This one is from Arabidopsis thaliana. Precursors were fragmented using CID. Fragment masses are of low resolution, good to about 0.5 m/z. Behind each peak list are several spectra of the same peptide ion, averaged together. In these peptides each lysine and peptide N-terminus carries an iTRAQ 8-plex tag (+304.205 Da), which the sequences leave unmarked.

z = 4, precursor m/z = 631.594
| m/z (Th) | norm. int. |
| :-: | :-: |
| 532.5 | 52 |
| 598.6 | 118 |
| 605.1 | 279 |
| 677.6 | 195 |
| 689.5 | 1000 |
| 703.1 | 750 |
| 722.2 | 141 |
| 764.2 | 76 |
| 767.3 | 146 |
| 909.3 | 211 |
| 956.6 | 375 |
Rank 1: EVGVPAVYTSLDPSTDHK
Est. probability: 0.60
Peaks accounted for: 703.1 y10^2; 689.5 b4; 956.6 b7 +PAV; 909.3 y14-H2O^2